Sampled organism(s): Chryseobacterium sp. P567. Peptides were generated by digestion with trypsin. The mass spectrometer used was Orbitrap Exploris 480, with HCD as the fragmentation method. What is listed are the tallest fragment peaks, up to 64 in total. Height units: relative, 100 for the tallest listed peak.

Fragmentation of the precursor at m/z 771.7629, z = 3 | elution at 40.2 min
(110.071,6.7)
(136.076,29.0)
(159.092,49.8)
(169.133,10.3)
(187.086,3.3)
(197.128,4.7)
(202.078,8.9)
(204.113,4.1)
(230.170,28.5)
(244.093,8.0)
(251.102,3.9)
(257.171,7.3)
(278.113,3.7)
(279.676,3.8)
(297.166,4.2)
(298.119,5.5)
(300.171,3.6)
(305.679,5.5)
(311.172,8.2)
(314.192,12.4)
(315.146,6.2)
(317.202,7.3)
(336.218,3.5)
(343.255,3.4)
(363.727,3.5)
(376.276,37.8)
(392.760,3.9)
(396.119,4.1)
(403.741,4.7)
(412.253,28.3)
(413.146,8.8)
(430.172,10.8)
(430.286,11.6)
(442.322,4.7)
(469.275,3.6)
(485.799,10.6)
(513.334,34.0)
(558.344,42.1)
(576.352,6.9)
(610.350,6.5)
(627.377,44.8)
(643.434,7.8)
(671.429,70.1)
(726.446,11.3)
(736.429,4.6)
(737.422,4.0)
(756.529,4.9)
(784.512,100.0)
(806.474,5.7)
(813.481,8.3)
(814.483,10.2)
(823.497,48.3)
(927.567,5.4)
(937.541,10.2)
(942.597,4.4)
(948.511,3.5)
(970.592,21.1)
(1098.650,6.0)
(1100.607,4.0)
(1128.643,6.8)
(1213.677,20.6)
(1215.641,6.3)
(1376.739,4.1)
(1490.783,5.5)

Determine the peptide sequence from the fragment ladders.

With a charge of 3+, the precursor at m/z 771.7629 amounts to 2312.267 Da as a neutral molecule.

Here is the y series, read from the C-terminus and starting from water plus a proton (19.018):
y1 376.276: +357.258 = K(+229.16)
y2 513.334: +137.058 = H
y3 627.377: +114.043 = N
y4 726.446: +99.069 = V
y5 823.497: +97.051 = P
y6 937.541: +114.044 = N
y7 1100.607: +163.066 = Y
y8 1215.641: +115.034 = D
From the end of the y ladder to the whole peptide (MH+): 1097.63 = a gap, not read here

We read the b series from the N-terminus, starting from a proton (1.007):
b1 317.202: +316.195 = S with the terminal +229.16
b2 430.286: +113.084 = L/I
b3 558.344: +128.058 = Q
b4 671.429: +113.085 = L/I
b5 784.512: +113.083 = L/I
b6 970.592: +186.080 = W
b7 1098.650: +128.058 = Q
b8 1213.677: +115.027 = D
b9 1376.739: +163.062 = Y
b10 1490.783: +114.044 = N

The spectrum is assigned to [TMT6plex]-SIQLLWQDYNPVNHK[TMT6plex], calculated mass 2312.268 Da. Telling L from I takes more than these masses.

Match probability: 0.99
Peak labels:
- 110.071: immonium H
- 136.076: immonium Y
- 159.092: immonium W
- 169.133: internal PV-CO
- 197.128: internal PV
- 230.170: whole tag
- 244.093: internal QD
- 257.171: y2^2
- 278.113: internal YN
- 300.171: internal LW
- 305.679: y3-NH3^2
- 311.172: internal NPV
- 314.192: y3^2
- 315.146: internal WQ
- 317.202: b1
- 363.727: y4^2
- 376.276: y1
- 403.741: y5-NH3^2
- 412.253: y5^2
- 430.172: internal WQD
- 430.286: b2
- 469.275: y6^2
- 513.334: y2
- 558.344: b3
- 610.350: y3-NH3
- 627.377: y3
- 643.434: a4
- 671.429: b4
- 726.446: y4
- 784.512: b5
- 806.474: y5-NH3
- 823.497: y5
- 937.541: y6
- 942.597: a6
- 970.592: b6
- 1098.650: b7
- 1100.607: y7
- 1213.677: b8
- 1215.641: y8
- 1376.739: b9
- 1490.783: b10